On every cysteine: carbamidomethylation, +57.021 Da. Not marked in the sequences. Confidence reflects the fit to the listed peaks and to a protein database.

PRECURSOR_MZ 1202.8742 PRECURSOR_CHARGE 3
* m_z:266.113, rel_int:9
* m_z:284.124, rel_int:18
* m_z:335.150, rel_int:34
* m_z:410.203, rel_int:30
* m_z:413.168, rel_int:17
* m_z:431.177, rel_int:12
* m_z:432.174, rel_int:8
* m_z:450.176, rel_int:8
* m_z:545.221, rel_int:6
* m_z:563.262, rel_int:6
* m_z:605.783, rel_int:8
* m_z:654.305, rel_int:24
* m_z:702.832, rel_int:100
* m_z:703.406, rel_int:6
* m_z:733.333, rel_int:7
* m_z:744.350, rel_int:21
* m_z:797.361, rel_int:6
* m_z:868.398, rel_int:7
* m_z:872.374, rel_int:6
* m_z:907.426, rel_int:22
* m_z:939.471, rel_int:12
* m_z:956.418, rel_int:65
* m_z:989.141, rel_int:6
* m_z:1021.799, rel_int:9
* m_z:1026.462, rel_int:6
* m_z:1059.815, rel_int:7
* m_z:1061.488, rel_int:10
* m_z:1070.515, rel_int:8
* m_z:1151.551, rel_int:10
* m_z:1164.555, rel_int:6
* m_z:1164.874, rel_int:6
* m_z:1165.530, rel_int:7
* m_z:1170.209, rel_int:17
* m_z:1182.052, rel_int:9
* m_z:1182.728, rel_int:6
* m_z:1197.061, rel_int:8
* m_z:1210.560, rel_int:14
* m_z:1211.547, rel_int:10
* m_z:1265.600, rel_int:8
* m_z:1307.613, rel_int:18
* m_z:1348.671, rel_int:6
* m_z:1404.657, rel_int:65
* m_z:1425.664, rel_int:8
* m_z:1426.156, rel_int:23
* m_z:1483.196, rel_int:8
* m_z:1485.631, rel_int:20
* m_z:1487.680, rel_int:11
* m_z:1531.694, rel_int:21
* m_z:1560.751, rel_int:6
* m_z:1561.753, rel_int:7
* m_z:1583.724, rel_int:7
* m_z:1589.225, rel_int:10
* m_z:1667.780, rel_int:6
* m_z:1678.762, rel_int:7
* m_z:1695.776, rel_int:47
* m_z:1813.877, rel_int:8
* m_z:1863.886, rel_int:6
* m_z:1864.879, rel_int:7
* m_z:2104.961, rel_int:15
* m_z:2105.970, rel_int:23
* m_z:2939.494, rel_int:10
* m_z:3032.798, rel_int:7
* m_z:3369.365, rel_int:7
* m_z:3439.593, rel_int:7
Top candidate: (+42.01)-ASTENPDPETGKSEPIPASAT(+79.97)PPPSSAASFLDCR - 90%; else (+42.01)-ASTENPDPETGKSEPIPAS(+79.97)ATPPPSSAASFLDCR - 5%
Modifications: acetylation on the N-terminus and phosphorylation on T21
Calculated monoisotopic mass: 3605.5869 Da
Mass error: +3.8 ppm
Explained intensity: 71%
Bonds covered: 15 of 33
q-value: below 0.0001
Precursor neutral mass: 3605.601 Da
Peak assignments for the leading candidate: b3-18 = 284.12, y2 = 335.15, b4-18 = 413.17, b4 = 431.18, internal-STEN = 432.17, y3 = 450.18, b5 = 545.22, y4 = 563.26, y11^2 = 605.78, y12^2 = 654.31, y13^2 = 702.83, y14-98^2 = 744.35, y6 = 797.36, y7 = 868.40, y16^2 = 872.37, y18-98^2 = 907.43, y18^2 = 956.42, y9 = 1026.46, y20^2 = 1061.49, parent-98^3 = 1170.21, y11 = 1210.56, y12 = 1307.61, y13 = 1404.66, y27^2 = 1425.66, y27^2 M+1 = 1426.16, b14 = 1485.63, y29^2 = 1531.69, a16 = 1667.78, b16 = 1695.78, b21-98 = 2104.96, b21-98 M+1 = 2105.97

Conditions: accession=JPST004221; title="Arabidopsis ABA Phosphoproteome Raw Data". Organism: Arabidopsis thaliana. Sample conditions: strain: Col-0; genotype: wild type; material: root; treatment: abscisic acid (ABA); dose: 50 µM; time: 0 min; extract: phosphopeptide enrichment (HAMMOC). Digestion was done with trypsin. Instrument used: Q Exactive. Fragmentation used: HCD.